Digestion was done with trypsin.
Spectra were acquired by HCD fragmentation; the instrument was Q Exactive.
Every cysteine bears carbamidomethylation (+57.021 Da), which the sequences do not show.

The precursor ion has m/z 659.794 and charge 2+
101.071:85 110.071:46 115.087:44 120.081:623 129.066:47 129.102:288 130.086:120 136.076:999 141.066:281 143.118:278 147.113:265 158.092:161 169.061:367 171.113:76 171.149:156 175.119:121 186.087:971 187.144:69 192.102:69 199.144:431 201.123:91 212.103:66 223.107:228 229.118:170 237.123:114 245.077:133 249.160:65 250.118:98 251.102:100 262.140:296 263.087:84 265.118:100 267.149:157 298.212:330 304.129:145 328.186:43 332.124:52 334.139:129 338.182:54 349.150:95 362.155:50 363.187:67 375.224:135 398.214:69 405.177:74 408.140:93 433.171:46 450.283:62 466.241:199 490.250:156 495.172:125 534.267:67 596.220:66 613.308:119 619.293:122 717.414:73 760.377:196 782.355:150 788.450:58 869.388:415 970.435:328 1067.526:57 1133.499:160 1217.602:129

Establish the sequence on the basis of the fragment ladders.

Precursor: m/z 659.794; charge: 2+; neutral mass: 1317.573 Da.

Stepping through the y ions from the C-terminus, beginning from water plus a proton (19.018):
y1 147.113: +128.095 = K
y2 262.140: +115.027 = D
y3 375.224: +113.084 = L/I
y4 490.250: +115.026 = a gap consistent with D
y5 619.293: +129.043 = E
y6 782.355: +163.062 = Y
y7 869.388: +87.033 = S
y8 970.435: +101.047 = T
y9 1133.499: +163.064 = Y
Interval from the last y ion to the full peptide (MH+): 185.08 = a gap (could be A + N, or G + Q, in either order)

b series, read from the N-terminus, beginning at a proton (1.007):
b2 186.087: +185.080 = a gap (could be A + N, or G + Q, in either order)
b3 349.150: +163.063 = Y

Reading, N- to C-terminus: (185.080 Da)YTSYE(115.026 Da)LDK (unresolved stretches are given as masses). L = Leu or Ile.

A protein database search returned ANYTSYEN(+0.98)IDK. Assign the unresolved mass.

185.080 = AN (calculated 185.080)
115.026 = N(+0.98) (calculated 115.027)
Calculated mass 1317.572 Da; observed 1317.573 Da.

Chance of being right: 0.99
Identified fragments:
y1-H2O	129.10
y1-NH3	130.09
Imm-Y	136.08
y1	147.11
a2	158.09
b2-NH3	169.06
b2	186.09
internal N(+0.98)I-CO	201.12
internal SY-CO	223.11
internal N(+0.98)I	229.12
internal YT-CO	237.12
internal EN(+0.98)	245.08
internal SY	251.10
y2	262.14
internal YT	265.12
b3-NH3	332.12
b3	349.15
y3	375.22
internal YEN(+0.98)	408.14
b4-NH3	433.17
y4	490.25
internal SYEN(+0.98)	495.17
y5	619.29
y6	782.36
y7	869.39
y8	970.44
y9	1133.50